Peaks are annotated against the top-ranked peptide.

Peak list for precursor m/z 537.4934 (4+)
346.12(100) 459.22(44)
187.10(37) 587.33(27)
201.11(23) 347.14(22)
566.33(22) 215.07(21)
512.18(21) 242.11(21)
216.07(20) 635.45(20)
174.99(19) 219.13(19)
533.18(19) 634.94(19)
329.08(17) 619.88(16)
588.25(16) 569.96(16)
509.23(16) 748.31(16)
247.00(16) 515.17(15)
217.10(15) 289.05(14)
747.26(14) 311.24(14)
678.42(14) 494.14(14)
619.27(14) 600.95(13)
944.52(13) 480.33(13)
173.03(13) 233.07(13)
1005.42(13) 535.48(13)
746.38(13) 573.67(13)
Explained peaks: y1 (174.99); y3 (289.05); y4 (346.12); y5 (459.22); y6 (587.33); y7 (747.26); y11 (1005.42); b2 (242.11); y2-NH3 (215.07); y21-H2O++ (944.52); b14-H2O++ (619.88); b3 or y4-NH3 (329.08); precursor-H2O++++ (533.18)
Assignment: LQSSSASYGGGFGGGSC[Carbamidomethyl]QLGGGR
Probability: 90%
Calculated monoisotopic mass: 2145.9498 Da
Precursor error: -2.5 ppm
Backbone bonds with an ion: 8 of 22
Source protein: Keratin, type I cytoskeletal 13 (KRT13, P13646)
Residues the ladder does not order: L1-Q2, S3-F12, G13-S16

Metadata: Sample: Homo sapiens. Experimental condition: material: cervical cytology cells (ThinPrep liquid-based sample); method: Orbitrap Fusion, DDA. The protease used was trypsin. MS2 resolution: low (0.5 m/z tolerance).